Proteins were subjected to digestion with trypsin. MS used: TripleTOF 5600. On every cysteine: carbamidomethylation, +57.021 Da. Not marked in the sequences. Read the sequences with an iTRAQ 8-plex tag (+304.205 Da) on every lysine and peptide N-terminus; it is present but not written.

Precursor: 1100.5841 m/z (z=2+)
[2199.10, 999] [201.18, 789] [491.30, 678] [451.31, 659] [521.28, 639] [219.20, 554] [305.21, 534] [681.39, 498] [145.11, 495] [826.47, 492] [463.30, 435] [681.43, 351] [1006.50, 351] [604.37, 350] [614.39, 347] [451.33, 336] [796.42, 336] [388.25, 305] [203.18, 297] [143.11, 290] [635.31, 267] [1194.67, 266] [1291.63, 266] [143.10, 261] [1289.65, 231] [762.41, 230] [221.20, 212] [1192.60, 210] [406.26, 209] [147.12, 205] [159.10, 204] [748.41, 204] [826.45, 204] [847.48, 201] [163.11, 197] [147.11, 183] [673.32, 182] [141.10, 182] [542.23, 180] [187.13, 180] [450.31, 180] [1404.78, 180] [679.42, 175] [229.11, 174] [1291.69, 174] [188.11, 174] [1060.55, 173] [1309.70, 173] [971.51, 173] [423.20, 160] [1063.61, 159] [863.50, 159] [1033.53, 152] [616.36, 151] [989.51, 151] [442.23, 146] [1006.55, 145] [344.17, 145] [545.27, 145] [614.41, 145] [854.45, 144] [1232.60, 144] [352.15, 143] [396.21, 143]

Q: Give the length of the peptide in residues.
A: 13 amino acid residues.

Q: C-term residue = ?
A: Residue: lysine (K).

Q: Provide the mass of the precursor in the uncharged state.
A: Neutral mass = 2 × (m/z − 1.00728) = 2199.154 Da.

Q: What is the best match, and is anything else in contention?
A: WIGTEDWVLN(+0.98)TEK, confident, 99%

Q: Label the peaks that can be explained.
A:
| m/z | ion |
|---|---|
| 491.30 | b1 |
| 451.31 | y1 |
| 305.21 | tag ion |
| 681.39 | y3 |
| 463.30 | a1 |
| 1006.50 | b6 |
| 604.37 | b2 |
| 796.42 | y4 |
| 1194.67 | y7 |
| 1192.60 | b7 |
| 1404.78 | b9 |
| 1291.69 | b8 |
| 1309.70 | y8 |

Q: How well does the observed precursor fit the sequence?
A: Calculated m/z 1100.5909 implies an error of -6.2 ppm.

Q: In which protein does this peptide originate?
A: Alpha-1,4 glucan phosphorylase (Ahy_A10g047551, A0A445B2U3), residues 648 to 660; the same sequence is also encoded elsewhere (other genes: 1).

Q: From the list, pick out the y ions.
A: y1, y3, y4, y7 and y8.

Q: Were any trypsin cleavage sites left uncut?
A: Count: 0.